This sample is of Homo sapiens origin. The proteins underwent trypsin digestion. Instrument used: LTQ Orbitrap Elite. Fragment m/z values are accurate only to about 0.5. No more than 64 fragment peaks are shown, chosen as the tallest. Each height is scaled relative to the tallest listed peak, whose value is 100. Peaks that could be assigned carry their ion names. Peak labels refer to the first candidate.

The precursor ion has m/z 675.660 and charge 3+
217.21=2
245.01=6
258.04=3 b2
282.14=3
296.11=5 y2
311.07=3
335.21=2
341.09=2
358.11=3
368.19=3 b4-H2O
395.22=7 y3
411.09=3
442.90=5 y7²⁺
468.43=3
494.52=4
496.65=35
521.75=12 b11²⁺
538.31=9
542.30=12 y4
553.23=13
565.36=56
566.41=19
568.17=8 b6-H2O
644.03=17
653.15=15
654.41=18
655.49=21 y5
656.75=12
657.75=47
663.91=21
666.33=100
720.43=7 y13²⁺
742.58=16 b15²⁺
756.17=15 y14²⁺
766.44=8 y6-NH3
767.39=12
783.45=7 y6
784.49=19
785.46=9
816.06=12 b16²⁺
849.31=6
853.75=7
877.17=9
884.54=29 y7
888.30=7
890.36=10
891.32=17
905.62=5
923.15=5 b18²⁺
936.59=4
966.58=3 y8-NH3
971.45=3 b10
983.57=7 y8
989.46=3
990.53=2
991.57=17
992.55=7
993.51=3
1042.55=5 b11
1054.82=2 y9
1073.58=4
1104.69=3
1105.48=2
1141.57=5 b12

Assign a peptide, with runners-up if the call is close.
{"EQAGEAEGAQAVTQLM[+15.9949]VDR[+6.0201]": "99%"}

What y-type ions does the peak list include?
y2, y3, y4, y5, y6, y7, y8, y9, y13 and y14.

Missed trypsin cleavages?
None present.

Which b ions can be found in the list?
b2, b10, b11, b12, b15, b16 and b18.